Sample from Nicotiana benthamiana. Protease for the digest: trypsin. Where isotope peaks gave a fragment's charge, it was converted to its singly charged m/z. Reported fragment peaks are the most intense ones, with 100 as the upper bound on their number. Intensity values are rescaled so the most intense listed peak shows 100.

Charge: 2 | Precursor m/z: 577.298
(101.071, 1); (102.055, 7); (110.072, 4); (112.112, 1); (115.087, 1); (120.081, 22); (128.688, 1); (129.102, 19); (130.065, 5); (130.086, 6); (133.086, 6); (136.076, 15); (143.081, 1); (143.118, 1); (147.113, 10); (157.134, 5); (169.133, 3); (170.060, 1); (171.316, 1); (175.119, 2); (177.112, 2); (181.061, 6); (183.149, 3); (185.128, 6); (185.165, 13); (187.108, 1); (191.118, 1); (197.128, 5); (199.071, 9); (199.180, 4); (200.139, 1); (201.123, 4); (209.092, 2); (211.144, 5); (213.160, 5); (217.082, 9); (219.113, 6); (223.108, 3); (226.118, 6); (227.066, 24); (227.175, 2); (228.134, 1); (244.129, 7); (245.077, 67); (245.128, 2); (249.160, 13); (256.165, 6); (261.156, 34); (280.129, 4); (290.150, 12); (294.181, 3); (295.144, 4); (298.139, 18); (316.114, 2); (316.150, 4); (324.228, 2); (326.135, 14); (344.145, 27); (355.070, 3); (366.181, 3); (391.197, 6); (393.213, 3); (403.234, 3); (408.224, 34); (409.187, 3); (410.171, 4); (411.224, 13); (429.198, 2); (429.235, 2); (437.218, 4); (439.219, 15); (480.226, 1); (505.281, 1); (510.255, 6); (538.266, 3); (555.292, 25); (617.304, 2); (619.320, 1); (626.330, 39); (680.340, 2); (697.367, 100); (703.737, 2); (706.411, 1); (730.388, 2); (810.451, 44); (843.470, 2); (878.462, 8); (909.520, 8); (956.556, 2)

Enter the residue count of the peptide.
Its length is 10 residues.

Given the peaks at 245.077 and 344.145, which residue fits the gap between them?
The difference is 99.068, which corresponds to valine (V), residue mass 99.068.

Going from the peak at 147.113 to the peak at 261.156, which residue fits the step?
The residue mass of asparagine (N) is 114.043, which matches the gap of 114.043.

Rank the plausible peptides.
EDVIAAFFNK - almost certain, 99%

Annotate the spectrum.
- y6, 697.367
- b2, 245.077
- y7, 810.451
- y5, 626.330
- y2, 261.156
- y3, 408.224
- b3, 344.145
- y4, 555.292
- b2-H2O, 227.066
- imm(F), 120.081
- y1-H2O, 129.102
- b4-H2O, 439.219
- b3-H2O, 326.135
- int VI-CO, 185.165
- int AAF, 290.150
- y1, 147.113
- a2, 217.082
- y8, 909.520
- a1, 102.055
- y2-NH3, 244.129
- int IA, 185.128
- y3-NH3, 391.197
- b5-H2O, 510.255
- int AF, 219.113
- int IAA, 256.165
- y1-NH3, 130.086
- int IA-CO, 157.134
- int VI, 213.160
- int AAFF, 437.218
- int FF, 295.144
- a3, 316.150
- int AFF, 366.181
- int FFN, 409.187
- int IAAF, 403.234
- y4-NH3, 538.266
- y6-NH3, 680.340
- int AFFN, 480.226
- int AA-CO, 115.087
- int AA, 143.081
- int AF-CO, 191.118

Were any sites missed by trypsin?
None present.

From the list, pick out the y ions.
y1, y2, y3, y4, y5, y6, y7 and y8.

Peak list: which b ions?
b2 and b3.

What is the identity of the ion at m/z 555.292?
The identity of the m/z 555.292 peak is y4: the last 4 residues (FFNK), charge 1+.